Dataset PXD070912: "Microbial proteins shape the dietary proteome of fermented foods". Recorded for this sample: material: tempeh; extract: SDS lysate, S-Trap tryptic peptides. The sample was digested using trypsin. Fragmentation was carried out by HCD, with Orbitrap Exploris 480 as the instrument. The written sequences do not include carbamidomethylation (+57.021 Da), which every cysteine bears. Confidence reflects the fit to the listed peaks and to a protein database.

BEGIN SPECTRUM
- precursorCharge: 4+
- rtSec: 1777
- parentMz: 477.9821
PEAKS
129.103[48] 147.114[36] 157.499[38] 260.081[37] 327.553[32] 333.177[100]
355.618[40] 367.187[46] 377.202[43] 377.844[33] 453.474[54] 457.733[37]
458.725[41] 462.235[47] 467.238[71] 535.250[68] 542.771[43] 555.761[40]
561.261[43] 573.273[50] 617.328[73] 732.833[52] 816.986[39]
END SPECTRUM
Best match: GRTEEKTNQTM[+15.9949]GNIGEK
Certainty: strong, 90%
Molecular formula: C75H129N25O31S
Calculated mass: 1907.9007 Da
Share of listed intensity explained: 31%
Observed mass: 1907.899 Da
Residues the ladder does not order: G1-E5, K6-N8, Q9-M11, G12-I14, G15-E16
Identified fragments: y_3 (333.177) | y_6 (617.328) | b_5 (573.273) | y_1-H2O (129.103) | b_8^2+ (458.725) | y_1 (147.114)